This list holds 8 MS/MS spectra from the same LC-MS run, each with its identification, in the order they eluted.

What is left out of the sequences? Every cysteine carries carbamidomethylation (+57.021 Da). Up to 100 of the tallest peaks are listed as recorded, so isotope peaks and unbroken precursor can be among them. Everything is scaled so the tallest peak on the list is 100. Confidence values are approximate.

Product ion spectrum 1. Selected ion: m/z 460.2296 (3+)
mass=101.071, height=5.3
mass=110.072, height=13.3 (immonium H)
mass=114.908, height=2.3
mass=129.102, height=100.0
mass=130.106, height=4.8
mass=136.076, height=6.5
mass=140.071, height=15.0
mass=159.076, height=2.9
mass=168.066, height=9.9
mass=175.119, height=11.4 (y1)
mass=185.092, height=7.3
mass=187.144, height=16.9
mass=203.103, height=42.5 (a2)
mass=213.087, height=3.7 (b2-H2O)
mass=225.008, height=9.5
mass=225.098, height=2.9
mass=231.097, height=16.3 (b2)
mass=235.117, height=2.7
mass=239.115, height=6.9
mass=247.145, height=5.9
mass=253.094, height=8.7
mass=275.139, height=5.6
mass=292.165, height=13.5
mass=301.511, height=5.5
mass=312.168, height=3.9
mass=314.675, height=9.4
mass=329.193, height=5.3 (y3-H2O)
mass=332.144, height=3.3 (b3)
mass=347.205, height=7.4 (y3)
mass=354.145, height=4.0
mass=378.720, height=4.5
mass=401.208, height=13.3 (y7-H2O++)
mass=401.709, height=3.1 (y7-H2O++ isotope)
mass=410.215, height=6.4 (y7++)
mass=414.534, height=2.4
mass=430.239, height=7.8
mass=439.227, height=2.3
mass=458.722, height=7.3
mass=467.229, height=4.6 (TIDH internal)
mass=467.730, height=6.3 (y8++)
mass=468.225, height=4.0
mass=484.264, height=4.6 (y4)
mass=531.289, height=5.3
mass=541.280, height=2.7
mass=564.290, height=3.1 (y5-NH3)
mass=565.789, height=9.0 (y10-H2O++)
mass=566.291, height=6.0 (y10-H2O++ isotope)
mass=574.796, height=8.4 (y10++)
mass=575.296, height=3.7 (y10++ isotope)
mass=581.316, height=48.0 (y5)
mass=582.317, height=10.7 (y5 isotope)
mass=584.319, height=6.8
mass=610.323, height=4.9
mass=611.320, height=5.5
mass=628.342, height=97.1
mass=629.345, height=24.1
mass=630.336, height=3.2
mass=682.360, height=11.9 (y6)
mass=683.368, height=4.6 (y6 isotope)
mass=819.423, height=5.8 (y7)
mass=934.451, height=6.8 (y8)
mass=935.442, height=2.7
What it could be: {"TETIDHTPHTAR": 0.99}
Molecular formula: C57H91N19O21
Order taken from the database: T1-E2, T10-A11

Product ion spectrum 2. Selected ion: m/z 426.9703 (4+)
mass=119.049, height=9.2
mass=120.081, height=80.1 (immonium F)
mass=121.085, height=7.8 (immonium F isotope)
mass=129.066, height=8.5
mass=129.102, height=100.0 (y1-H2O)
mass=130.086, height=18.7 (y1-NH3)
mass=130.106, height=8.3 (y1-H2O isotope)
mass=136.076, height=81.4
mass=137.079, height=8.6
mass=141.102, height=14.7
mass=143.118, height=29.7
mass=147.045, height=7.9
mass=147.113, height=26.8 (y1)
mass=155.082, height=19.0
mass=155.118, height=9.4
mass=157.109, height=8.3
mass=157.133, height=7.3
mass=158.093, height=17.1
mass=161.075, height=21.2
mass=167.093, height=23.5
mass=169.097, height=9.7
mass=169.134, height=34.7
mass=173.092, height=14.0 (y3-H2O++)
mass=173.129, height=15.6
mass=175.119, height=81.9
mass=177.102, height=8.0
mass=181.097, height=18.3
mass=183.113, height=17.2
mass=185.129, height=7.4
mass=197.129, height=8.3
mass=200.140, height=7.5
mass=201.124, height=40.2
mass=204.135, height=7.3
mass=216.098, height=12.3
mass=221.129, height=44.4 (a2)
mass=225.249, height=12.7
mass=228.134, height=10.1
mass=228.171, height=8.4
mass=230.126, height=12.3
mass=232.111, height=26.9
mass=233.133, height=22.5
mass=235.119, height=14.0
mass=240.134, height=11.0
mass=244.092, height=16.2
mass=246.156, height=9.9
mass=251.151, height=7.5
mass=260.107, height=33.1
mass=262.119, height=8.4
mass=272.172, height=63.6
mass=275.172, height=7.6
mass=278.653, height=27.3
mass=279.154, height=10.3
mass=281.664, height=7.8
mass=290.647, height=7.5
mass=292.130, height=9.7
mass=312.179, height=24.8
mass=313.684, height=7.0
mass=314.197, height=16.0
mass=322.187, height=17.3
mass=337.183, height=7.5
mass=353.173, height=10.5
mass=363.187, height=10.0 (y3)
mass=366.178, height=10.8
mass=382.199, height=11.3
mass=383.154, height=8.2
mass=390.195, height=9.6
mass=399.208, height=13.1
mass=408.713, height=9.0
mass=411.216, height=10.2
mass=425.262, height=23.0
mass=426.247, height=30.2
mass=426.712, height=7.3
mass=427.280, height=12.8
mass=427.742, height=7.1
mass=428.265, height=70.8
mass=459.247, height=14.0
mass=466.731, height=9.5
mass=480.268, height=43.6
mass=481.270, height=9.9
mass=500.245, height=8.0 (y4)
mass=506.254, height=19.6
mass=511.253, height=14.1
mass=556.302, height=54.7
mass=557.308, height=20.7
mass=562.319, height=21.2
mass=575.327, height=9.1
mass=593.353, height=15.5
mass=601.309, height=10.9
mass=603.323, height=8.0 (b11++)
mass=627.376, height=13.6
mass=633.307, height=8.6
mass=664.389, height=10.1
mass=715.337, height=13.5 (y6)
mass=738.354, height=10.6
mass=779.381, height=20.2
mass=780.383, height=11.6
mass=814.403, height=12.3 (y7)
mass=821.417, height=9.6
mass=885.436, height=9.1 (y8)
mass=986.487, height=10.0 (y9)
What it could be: {"TFNEVKTAVNTHSEK": 0.99}
Molecular formula: C73H117N21O26
Order taken from the database: T1-K6, N10-T11, S13-E14

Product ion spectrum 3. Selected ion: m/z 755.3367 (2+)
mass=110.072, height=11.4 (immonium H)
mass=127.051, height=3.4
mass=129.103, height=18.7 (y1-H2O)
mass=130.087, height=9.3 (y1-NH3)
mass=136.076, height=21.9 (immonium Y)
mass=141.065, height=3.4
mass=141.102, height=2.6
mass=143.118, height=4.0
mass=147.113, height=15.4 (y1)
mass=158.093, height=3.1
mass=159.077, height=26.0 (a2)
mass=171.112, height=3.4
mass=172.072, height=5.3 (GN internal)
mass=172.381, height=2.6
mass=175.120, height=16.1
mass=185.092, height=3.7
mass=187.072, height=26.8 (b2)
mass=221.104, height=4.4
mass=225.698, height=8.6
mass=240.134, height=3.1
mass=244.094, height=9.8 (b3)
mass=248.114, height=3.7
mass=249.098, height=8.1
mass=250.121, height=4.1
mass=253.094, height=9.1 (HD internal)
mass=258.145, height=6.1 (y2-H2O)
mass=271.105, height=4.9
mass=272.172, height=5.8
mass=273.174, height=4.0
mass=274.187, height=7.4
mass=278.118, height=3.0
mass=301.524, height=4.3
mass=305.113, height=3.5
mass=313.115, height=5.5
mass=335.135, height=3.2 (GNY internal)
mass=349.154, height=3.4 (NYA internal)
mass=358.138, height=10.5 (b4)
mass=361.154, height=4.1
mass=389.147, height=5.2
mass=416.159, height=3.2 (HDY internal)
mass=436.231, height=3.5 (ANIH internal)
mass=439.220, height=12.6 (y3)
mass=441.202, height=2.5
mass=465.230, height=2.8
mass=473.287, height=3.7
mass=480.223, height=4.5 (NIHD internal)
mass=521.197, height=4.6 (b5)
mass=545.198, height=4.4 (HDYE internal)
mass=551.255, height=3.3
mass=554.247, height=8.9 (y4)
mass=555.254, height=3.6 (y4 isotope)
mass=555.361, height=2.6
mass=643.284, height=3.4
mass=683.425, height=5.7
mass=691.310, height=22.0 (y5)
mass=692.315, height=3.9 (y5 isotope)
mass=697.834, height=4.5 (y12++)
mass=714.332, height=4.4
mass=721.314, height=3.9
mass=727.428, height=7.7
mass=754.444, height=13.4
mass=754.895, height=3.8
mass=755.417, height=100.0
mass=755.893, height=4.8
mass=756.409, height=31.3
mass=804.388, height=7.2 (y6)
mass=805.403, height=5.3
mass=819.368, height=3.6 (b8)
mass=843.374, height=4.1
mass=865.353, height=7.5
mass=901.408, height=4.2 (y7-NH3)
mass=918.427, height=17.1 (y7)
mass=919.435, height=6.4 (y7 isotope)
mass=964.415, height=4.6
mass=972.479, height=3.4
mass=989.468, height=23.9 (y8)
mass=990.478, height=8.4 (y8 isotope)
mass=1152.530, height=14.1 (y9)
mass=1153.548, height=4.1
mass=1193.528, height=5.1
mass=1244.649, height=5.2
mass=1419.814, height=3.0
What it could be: {"DAGNYANIHDYEK": 0.99}
Molecular formula: C65H92N18O24
Order taken from the database: Y11-E12

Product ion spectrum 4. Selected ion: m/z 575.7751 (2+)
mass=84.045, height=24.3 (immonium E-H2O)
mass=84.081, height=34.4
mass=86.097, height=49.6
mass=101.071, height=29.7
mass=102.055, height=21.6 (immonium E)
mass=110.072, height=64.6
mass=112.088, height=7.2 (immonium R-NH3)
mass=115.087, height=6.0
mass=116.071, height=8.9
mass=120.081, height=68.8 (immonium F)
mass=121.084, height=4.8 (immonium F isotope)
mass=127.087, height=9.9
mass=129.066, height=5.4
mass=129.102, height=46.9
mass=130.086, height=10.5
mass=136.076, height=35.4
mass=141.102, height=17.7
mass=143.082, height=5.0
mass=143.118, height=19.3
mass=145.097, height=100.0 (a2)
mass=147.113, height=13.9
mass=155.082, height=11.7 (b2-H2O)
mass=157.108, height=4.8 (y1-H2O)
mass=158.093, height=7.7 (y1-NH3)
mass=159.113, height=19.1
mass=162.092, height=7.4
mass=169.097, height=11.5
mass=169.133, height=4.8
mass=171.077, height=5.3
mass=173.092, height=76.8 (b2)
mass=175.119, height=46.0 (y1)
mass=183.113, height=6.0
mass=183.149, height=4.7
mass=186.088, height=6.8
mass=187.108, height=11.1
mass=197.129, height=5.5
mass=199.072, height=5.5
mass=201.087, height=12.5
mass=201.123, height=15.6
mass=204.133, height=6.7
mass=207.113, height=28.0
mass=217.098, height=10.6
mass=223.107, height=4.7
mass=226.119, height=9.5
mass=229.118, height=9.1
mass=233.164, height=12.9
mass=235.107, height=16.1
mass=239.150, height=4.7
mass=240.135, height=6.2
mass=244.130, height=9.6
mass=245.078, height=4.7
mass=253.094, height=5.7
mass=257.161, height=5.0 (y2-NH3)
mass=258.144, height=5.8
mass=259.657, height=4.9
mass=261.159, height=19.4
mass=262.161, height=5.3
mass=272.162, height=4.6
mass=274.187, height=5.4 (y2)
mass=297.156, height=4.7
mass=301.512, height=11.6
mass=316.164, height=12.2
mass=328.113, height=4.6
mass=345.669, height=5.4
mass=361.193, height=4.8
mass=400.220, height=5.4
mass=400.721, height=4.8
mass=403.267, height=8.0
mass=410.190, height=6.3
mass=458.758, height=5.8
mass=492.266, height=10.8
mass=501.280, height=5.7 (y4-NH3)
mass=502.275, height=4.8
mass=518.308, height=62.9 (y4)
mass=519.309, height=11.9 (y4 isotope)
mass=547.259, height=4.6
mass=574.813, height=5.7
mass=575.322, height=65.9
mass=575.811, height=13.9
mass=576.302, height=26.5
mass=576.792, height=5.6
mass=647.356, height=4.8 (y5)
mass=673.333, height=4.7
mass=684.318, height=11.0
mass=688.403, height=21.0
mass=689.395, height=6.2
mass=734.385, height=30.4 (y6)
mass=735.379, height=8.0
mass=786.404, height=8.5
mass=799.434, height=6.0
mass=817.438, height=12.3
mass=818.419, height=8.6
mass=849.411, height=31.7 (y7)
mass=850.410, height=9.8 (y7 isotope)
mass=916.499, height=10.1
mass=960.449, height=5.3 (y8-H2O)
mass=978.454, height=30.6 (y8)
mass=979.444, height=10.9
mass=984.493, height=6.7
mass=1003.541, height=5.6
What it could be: {"TAEDSEPFVR": 0.99}
Molecular formula: C49H75N13O19
Order taken from the database: T1-A2, P7-F8
Probably co-isolated: FSVEGIDKQK [z=2] - 147.113 y1, 235.107 b2, 403.267 y3, 688.403 y6, 817.438 y7, 1003.541 y9

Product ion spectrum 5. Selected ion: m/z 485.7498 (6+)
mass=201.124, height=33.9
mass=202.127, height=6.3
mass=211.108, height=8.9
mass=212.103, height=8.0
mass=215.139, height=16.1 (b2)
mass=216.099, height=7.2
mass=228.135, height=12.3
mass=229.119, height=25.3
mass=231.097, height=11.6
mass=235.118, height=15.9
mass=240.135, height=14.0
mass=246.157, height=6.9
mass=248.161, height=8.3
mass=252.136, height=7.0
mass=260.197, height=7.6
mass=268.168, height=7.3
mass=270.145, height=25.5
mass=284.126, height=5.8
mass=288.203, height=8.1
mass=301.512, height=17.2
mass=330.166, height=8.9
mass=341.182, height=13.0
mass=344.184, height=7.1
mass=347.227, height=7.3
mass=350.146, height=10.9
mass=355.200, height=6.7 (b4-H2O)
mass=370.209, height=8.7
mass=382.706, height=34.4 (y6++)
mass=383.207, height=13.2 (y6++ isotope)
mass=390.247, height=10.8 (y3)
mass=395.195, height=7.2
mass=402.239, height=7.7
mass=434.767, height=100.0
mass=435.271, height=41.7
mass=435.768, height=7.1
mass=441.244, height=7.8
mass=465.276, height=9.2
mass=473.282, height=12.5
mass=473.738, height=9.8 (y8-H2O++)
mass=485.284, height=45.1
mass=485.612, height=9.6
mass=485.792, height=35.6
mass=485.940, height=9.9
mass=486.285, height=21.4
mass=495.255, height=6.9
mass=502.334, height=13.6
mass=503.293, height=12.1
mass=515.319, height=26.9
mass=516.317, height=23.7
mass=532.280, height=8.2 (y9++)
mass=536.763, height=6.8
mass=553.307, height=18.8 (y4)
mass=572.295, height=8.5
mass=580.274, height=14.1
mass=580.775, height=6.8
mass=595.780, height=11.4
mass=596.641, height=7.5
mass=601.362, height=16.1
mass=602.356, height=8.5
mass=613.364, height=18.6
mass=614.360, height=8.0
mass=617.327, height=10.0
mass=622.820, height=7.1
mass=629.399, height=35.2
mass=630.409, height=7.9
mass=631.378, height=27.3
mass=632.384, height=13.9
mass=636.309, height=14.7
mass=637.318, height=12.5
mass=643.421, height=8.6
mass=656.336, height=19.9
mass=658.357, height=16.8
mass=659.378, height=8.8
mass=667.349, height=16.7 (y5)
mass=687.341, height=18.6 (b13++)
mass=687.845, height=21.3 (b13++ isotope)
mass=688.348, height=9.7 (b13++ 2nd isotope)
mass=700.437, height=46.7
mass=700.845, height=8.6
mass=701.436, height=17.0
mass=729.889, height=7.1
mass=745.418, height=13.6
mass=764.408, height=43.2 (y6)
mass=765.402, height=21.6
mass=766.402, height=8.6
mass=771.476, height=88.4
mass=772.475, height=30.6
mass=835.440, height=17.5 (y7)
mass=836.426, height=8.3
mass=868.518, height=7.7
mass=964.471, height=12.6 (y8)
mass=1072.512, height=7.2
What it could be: {"ITSAGLKESHPHDIQMTVEAPNYSRK": 0.90}
Molecular formula: C125H201N37O41S
Order taken from the database: I1-T2, S3-D13, I14-T17, S24-K26

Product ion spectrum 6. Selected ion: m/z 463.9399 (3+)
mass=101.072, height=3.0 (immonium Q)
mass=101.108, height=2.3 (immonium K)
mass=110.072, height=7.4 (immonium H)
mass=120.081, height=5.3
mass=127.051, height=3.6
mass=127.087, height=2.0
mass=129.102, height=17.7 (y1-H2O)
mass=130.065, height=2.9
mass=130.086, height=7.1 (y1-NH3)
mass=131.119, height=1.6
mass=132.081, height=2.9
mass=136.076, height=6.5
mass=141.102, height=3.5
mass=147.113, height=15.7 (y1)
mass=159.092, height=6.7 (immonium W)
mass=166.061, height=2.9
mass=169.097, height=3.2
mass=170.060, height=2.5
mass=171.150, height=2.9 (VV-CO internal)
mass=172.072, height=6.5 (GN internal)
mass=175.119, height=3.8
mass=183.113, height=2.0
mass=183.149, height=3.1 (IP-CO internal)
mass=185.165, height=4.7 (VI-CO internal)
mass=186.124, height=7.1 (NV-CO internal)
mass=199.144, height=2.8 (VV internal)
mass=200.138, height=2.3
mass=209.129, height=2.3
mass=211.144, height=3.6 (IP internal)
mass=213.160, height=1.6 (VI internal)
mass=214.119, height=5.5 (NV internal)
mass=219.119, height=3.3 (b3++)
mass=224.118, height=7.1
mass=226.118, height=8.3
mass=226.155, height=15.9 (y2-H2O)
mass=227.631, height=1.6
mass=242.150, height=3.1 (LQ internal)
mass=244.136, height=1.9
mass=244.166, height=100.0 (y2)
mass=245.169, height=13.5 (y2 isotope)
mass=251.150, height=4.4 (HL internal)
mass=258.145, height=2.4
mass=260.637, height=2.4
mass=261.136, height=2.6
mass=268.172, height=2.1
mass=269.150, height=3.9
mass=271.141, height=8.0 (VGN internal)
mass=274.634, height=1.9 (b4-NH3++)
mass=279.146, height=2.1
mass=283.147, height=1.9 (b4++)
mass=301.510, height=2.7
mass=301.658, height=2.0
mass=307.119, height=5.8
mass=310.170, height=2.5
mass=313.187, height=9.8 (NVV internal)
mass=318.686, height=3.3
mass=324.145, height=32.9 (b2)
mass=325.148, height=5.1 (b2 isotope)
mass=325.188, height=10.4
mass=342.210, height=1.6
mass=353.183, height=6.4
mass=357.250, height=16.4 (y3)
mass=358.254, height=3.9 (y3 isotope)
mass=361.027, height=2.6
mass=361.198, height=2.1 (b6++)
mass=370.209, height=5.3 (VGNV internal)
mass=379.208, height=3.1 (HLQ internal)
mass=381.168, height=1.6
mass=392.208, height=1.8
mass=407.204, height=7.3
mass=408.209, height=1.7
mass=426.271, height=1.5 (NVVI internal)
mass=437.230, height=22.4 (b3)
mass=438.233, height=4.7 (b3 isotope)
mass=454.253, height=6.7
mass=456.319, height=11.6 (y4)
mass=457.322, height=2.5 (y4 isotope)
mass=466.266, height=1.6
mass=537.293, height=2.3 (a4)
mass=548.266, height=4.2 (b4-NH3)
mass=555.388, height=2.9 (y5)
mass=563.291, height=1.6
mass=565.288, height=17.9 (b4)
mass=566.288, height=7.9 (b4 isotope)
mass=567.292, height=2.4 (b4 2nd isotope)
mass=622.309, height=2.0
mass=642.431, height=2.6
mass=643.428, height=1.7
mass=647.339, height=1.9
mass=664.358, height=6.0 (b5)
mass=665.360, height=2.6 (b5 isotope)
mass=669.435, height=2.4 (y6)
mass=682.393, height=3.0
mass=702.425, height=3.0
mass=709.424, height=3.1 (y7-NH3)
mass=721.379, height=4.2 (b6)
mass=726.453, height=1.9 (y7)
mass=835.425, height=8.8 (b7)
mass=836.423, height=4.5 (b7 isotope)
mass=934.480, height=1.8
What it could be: {"WHLQVGNVVIPK": 0.99}
Molecular formula: C66H104N18O15
Order taken from the database: W1-H2

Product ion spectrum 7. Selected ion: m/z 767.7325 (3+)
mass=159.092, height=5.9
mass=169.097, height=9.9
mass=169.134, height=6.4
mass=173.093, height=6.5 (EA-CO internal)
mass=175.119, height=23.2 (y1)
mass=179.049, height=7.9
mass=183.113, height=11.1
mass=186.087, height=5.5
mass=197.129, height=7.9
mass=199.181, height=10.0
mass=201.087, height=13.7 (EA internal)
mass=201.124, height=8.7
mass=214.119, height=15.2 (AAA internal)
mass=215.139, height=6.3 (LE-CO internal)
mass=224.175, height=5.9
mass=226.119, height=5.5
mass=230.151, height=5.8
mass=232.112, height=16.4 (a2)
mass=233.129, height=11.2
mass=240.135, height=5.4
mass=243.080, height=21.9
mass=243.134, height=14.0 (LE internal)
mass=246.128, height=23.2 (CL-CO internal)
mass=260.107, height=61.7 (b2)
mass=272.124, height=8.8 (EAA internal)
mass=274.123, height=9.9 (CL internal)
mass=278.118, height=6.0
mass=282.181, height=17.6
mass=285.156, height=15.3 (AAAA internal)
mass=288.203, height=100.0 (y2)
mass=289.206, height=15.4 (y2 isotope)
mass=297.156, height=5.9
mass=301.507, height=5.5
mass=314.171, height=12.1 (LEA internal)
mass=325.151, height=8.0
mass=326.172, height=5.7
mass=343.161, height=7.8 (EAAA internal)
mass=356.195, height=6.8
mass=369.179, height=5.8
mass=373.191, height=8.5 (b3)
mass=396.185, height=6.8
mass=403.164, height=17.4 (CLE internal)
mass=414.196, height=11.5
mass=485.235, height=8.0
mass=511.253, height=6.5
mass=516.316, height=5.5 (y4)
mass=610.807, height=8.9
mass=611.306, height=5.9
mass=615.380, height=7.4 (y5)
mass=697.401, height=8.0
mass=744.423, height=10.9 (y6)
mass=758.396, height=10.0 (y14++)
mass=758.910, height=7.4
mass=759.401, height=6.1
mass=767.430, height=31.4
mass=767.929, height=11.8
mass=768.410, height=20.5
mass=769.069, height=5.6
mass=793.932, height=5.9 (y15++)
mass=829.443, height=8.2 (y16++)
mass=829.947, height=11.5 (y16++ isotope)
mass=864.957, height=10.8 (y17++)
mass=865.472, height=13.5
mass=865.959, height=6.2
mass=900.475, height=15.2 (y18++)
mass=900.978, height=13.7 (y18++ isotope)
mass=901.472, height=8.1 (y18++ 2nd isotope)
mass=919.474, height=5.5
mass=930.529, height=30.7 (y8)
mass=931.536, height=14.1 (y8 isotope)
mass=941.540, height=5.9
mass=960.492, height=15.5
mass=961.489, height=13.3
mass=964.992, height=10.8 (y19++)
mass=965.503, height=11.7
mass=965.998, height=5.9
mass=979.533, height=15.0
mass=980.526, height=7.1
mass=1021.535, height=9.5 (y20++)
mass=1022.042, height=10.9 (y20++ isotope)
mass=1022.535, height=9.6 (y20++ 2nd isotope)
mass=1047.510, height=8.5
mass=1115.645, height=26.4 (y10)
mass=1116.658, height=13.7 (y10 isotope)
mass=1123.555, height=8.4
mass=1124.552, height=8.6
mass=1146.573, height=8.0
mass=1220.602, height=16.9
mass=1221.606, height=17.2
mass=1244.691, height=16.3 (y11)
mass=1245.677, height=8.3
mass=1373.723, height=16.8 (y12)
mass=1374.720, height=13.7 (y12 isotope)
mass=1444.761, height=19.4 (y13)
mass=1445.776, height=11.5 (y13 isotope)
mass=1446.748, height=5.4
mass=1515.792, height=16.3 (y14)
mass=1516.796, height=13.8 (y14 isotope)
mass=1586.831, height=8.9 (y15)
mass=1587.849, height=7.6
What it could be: {"VCLEAAAAAAEEGKSVEVLDLR": 0.99}
Molecular formula: C97H165N27O35S
Order taken from the database: V1-C2, G13-K14, S15-V16, L19-D20

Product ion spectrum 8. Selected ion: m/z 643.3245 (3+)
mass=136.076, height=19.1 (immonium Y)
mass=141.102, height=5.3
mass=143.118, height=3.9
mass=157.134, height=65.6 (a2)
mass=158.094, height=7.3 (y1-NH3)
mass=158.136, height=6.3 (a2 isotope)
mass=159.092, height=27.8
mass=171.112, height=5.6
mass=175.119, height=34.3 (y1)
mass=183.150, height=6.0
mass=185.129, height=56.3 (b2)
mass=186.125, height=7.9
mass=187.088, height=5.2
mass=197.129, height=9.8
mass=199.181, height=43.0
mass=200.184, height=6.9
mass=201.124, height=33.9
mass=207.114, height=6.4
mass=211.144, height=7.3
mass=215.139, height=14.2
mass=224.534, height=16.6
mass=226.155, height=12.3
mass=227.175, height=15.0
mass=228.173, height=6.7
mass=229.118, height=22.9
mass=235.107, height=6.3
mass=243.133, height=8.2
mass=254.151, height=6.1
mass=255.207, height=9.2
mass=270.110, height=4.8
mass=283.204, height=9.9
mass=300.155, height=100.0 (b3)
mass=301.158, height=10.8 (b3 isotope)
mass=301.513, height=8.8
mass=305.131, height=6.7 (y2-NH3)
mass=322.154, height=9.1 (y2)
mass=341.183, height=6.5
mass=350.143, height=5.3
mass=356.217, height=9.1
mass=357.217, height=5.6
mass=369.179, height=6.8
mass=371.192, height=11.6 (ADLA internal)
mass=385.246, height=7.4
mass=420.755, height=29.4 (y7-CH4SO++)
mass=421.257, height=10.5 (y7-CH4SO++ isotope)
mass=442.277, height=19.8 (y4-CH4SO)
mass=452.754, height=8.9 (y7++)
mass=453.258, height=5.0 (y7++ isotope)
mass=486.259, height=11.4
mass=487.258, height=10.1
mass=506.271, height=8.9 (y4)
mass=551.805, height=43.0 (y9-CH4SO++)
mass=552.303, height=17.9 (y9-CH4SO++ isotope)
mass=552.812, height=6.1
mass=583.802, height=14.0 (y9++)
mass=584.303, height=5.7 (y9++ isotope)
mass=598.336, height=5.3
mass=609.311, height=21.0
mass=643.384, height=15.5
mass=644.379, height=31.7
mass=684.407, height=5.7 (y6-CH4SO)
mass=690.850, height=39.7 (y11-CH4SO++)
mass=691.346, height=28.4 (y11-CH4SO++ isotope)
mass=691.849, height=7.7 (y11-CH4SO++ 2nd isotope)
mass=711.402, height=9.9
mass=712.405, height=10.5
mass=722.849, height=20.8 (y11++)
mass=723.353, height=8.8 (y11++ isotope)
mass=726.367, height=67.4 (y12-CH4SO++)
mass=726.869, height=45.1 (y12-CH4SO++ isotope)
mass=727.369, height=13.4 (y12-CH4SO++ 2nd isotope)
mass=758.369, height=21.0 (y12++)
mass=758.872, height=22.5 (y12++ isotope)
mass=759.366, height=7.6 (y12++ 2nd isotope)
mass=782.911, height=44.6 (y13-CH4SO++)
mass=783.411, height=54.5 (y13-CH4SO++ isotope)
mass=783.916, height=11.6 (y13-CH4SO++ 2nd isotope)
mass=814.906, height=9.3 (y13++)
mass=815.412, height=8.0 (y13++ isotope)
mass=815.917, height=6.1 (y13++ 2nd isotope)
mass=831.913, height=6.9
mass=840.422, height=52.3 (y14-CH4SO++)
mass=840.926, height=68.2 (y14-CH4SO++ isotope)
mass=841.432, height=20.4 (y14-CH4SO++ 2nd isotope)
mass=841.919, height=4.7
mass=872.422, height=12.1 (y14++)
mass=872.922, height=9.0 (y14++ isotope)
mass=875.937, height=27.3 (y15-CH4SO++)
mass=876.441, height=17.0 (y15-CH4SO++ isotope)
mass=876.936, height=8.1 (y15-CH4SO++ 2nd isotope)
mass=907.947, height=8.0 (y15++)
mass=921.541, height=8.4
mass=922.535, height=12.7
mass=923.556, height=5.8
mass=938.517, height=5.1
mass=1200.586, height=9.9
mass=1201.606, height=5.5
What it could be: {"LADLAYDFDRLEALM[+15.9949]R": 0.99}
Molecular formula: C85H134N22O27S
Order taken from the database: Y6-D7, F8-D9, R10-E12, A13-L14

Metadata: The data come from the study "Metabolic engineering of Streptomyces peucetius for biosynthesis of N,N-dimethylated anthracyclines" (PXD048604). The biological source of the sample is Streptomyces peucetius subsp. caesius. Digestion enzyme: trypsin. Acquisition: HCD on Q Exactive HF.